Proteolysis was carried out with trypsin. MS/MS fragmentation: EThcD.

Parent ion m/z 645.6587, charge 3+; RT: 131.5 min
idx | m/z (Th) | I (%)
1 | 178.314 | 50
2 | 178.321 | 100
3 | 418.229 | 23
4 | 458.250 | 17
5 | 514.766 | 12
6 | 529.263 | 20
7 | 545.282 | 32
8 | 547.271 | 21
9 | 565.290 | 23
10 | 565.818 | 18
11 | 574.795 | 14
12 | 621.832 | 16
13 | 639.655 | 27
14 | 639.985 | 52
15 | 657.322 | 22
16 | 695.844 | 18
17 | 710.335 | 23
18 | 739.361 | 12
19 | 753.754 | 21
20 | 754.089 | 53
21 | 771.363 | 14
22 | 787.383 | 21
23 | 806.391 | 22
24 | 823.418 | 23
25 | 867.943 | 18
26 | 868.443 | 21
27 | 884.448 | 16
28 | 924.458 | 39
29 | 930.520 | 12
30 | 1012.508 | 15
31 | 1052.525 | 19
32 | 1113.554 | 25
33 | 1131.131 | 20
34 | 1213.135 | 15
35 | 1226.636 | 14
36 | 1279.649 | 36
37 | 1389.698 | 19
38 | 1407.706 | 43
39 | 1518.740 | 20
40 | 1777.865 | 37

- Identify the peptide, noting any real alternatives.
  AELSEYLTQLNQSPWR
Reliability: 99%
Also possible: n/a

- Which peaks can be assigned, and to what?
  m/z 458.250: y3
m/z 545.282: y4
m/z 787.383: y6
m/z 514.766: y8++
m/z 565.290: y9++
m/z 621.832: y10++
m/z 867.943: y14++
m/z 529.263: z4
m/z 657.322: z5
m/z 771.363: z6
m/z 884.448: z7
m/z 1012.508: z8
m/z 1113.554: z9
m/z 1226.636: z10
m/z 1389.698: z11
m/z 1518.740: z12
m/z 806.391: b7
m/z 418.229: c4
m/z 547.271: c5
m/z 710.335: c6
m/z 823.418: c7
m/z 924.458: c8
m/z 1052.525: c9
m/z 1279.649: c11
m/z 1407.706: c12
m/z 1777.865: c15
m/z 639.655: p-H2O+++
m/z 639.985: p-NH3+++
m/z 868.443: y14++ iso1

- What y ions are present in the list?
  y3, y4, y6, y8, y9, y10 and y14.

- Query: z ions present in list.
  z4, z5, z6, z7, z8, z9, z10, z11 and z12.